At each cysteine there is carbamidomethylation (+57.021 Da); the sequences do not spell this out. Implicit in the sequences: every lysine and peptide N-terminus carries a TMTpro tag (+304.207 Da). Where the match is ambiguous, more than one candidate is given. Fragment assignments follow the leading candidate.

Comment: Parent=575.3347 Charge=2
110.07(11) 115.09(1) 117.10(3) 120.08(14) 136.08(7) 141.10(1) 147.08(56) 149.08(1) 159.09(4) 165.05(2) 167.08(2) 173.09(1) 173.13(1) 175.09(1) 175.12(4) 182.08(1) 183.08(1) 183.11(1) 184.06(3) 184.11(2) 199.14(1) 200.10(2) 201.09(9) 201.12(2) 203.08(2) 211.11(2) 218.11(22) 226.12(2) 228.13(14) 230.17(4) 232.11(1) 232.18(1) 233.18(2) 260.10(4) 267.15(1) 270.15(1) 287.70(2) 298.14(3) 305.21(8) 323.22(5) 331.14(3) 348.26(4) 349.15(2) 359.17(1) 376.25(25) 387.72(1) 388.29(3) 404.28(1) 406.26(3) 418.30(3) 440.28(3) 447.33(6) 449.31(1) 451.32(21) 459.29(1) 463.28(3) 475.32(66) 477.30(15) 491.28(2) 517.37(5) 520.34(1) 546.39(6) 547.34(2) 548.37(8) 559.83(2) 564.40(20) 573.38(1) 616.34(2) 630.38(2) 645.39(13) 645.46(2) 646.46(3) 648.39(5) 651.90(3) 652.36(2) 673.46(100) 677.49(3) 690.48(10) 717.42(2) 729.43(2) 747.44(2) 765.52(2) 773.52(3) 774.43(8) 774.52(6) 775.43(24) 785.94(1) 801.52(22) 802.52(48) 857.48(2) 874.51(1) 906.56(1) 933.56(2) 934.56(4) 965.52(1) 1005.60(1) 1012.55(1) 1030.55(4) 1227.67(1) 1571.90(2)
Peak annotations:
* 147.08 = y1
* 218.11 = y2
* 349.15 = y3
* 376.25 = b1
* 475.32 = b2
* 673.46 = b4
* 801.52 = b5
* 200.10 = y2-18
* 201.09 = y2-17
* 331.14 = y3-18
* 348.26 = a1
* 447.33 = a2
* 546.39 = a3
* 645.46 = a4
* 773.52 = a5
* 175.09 = MA-28 internal
* 199.14 = VV internal
* 203.08 = MA internal
* 228.13 = VQ internal
* 232.11 = QM-28 internal
* 260.10 = QM internal
* 359.17 = VQM internal
* 305.21 = cleaved tag
Best match: AVVVQMAQ (prob. 0.98)
Mods: only the fixed ones
Share of listed intensity explained: 51%
Bond coverage: 6 of 7
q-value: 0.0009
Organism: Rattus norvegicus
Measured neutral mass: 1148.655 Da
Order not shown by the fragments: none

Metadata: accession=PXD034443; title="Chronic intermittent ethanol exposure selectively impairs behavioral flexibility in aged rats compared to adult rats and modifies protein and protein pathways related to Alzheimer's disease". This sample is of Rattus norvegicus origin. enzyme=trypsin. Data were collected on Q Exactive HF.